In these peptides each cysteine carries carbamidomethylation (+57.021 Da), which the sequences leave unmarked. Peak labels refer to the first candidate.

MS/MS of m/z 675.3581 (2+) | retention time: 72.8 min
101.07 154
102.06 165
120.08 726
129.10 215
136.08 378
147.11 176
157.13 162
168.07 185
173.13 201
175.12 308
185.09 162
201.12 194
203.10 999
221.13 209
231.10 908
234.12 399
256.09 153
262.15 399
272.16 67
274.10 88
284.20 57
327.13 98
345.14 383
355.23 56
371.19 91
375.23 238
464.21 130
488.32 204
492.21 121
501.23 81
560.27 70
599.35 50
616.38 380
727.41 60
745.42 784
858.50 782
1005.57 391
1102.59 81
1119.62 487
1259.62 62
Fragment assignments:
y1: 175.12
y2: 262.15
y3: 375.23
y4: 488.32
y5: 616.38
y6: 745.42
y7: 858.50
y8: 1005.57
y9: 1119.62
b2: 231.10
b3: 345.14
b4: 492.21
y5-17: 599.35
y6-18: 727.41
y9-17: 1102.59
b3-18: 327.13
a2: 203.10
a4: 464.21
IS-28 internal: 173.13
IS internal: 201.12
QLI internal: 355.23
LEQ internal: 371.19
Imm-Q: 101.07
Imm-E: 102.06
Imm-F: 120.08
Proposed peptide: TENFLEQLISR (99%)
Modified residues: none
Formula: C59H96N16O20
Calculated mass: 1348.6987 Da
Precursor mass error: +2.2 ppm
Bond coverage: 9 of 10
Cleavage: one end was not made by the enzyme

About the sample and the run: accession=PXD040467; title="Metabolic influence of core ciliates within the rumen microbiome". The sample was obtained from Bos taurus. Genome-centric metaproteomics of rumen fluid from lactating dairy cows and goats fed a control hay/concentrate diet or a diet supplemented with corn oil and wheat starch, which lowers methane emission. The study asks what metabolic niches rumen ciliate protozoa occupy relative to bacteria and how diet shifts them; an independent bull feeding dataset was used for validation. Enzyme: trypsin. Acquisition was done on Q Exactive HF.